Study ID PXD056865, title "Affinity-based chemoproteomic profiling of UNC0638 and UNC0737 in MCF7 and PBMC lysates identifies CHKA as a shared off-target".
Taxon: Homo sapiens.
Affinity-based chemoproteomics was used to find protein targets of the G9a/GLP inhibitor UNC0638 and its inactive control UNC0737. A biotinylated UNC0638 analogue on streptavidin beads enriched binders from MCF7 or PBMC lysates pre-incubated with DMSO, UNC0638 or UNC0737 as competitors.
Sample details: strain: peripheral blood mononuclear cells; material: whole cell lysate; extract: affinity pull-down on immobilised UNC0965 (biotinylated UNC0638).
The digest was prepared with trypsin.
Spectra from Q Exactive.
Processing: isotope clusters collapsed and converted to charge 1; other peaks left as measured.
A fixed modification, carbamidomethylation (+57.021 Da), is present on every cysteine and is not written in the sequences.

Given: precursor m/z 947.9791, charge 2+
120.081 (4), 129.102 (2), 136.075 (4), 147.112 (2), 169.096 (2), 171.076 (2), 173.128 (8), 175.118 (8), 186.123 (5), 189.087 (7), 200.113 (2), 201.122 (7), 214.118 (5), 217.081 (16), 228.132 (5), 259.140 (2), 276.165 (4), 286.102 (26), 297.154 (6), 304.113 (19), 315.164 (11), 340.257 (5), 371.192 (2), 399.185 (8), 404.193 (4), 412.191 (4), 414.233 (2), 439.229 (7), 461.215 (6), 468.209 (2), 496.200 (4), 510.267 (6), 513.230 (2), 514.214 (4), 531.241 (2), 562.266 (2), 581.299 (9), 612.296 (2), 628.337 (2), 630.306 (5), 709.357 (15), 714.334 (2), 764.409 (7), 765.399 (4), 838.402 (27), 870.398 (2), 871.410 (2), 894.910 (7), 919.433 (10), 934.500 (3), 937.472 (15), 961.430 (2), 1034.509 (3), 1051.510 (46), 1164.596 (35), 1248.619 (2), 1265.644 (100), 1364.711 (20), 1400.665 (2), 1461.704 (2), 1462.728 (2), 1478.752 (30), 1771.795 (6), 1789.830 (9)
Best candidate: SESINVTLNVEQAAYTR, probability 99%
Formula: C80H131N23O30 | Monoisotopic mass: 1893.9432 Da | Intensity explained: 82% | Bond coverage: 15 of 16 | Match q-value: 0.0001 | From protein: Unconventional myosin-If (MYO1F, O00160) | Protein positions: 334-350 | Precursor neutral mass: 1893.944 Da
What each peak is:
120.081 4 n/a
129.102 2 n/a
136.075 4 Imm-Y
147.112 2 n/a
169.096 2 n/a
171.076 2 n/a
173.128 8 int. SI-CO
175.118 8 y1
186.123 5 int. NV-CO
189.087 7 a2
200.113 2 n/a
201.122 7 int. SI
214.118 5 int. NV
217.081 16 b2
228.132 5 int. IN
259.140 2 y2-NH3
276.165 4 y2
286.102 26 b3-H2O
297.154 6 int. SIN-H2O
304.113 19 b3
315.164 11 int. SIN
340.257 5 n/a
371.192 2 n/a
399.185 8 b4-H2O
404.193 4 n/a
412.191 4 n/a
414.233 2 int. SINV
439.229 7 y3
461.215 6 n/a
468.209 2 n/a
496.200 4 n/a
510.267 6 y4
513.230 2 b5-H2O
514.214 4 b5-NH3
531.241 2 b5
562.266 2 n/a
581.299 9 y5
612.296 2 b6-H2O
628.337 2 n/a
630.306 5 b6
709.357 15 y6
714.334 2 b7-NH3
764.409 7 n/a
765.399 4 n/a
838.402 27 y7
870.398 2 n/a
871.410 2 n/a
894.910 7 n/a
919.433 10 n/a
934.500 3 n/a
937.472 15 y8
961.430 2 n/a
1034.509 3 n/a
1051.510 46 y9
1164.596 35 y10
1248.619 2 y11-NH3
1265.644 100 y11
1364.711 20 y12
1400.665 2 n/a
1461.704 2 n/a
1462.728 2 n/a
1478.752 30 y13
1771.795 6 n/a
1789.830 9 n/a